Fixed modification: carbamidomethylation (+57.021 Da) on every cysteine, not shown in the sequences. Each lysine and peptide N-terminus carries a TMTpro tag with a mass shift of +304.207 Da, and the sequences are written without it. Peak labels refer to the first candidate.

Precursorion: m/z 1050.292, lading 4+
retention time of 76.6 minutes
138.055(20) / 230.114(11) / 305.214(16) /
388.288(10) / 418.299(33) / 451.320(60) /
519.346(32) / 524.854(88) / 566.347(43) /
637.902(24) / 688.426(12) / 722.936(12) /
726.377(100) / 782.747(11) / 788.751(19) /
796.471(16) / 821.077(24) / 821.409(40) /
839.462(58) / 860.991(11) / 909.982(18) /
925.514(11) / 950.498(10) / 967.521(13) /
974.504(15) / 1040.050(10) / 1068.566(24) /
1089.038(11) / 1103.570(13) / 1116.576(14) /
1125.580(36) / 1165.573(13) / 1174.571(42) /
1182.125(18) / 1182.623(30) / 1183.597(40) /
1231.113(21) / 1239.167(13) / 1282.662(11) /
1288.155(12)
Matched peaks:
  451.320 y1
  566.347 y2
  726.377 y3
  839.462 y4
  967.521 y5
  1068.566 y6
  1183.597 y7
  1282.662 y8
  418.299 b1
  519.346 b2
  524.854 b4^2
  637.902 b6^2
  688.426 b7^2
  909.982 b10^2
  974.504 b11^2
  1089.038 b13^2
  1174.571 b15^2
  1231.113 b16^2
  950.498 y5-NH3
  722.936 b8-H3PO4^2
  796.471 b9-H3PO4^2
  860.991 b10-H3PO4^2
  925.514 b11-H3PO4^2
  1040.050 b13-H3PO4^2
  1125.580 b15-H3PO4^2
  1182.125 b16-H3PO4^2
  230.114 internal TQ
  305.214 whole tag
  1182.623 b16-H3PO4^2 isotope
Match: LTPKPETS[+79.9663]FEENDGNIILGATVDTQLCDK, 90%; alternatively LTPKPET[+79.9663]SFEENDGNIILGATVDTQLCDK, 10%
The peaks do not settle the modification site.
Mods: phosphorylation on S8; Calculated monoisotopic mass: 4197.1374 Da; Share of listed intensity explained: 81%; Bonds covered: 18 of 28; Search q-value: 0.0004; Observed mass: 4197.139 Da; Residues the ladder does not order: P3-K4, P5-E6, S8-E10, N12-D13, G14-N15, I17-T21

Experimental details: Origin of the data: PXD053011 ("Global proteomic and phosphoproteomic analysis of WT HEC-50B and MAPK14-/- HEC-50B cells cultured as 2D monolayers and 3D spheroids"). This sample is of Homo sapiens origin. Recorded for this sample: strain: HEC-50B; material: cells; time: 12 days culture; extract: phosphopeptides (Fe-NTA enrichment); mixed conditions: wild type and MAPK14 knockout, 2D monolayer and 3D spheroid; fraction: 2. Cleaved with trypsin. The spectra come from Orbitrap Exploris 480, and fragmentation was by HCD.